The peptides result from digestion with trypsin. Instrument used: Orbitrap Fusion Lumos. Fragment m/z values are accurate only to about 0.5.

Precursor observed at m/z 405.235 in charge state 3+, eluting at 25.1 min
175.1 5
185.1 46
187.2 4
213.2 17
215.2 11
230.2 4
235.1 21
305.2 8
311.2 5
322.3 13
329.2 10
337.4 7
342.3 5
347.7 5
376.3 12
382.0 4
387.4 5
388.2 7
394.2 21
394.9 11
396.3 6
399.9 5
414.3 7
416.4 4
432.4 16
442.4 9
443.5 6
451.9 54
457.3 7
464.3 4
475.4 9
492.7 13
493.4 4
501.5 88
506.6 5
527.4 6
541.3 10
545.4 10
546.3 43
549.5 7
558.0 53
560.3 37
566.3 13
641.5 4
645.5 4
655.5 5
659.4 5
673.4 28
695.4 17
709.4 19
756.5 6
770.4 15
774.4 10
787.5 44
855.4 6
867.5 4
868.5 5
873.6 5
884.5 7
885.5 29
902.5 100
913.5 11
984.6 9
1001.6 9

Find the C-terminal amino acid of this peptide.
Lysine, written K.

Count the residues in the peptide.
The peptide has 10 residues.

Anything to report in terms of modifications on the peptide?
Negative.

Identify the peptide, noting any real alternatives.
VLVDNLQREK (secure, 99%)

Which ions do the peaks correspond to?
y3 at 432.4 | y4 at 560.3 | y5 at 673.4 | y5^2+ at 337.4 | y6 at 787.5 | y6^2+ at 394.2 | y7 at 902.5 | y7^2+ at 451.9 | y8 at 1001.6 | y8^2+ at 501.5 | y9^2+ at 558.0 | b2 at 213.2 | b5 at 541.3 | y3-18 at 414.3 | y6-17 at 770.4 | y7-18 at 884.5 | y7-17 at 885.5 | a2 at 185.1

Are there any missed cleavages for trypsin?
1 missed, following R8.

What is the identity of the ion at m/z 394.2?
At m/z 394.2 the ion is y6^2+, which denotes the last 6 residues (NLQREK), charge 2+.

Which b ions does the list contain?
b2 and b5.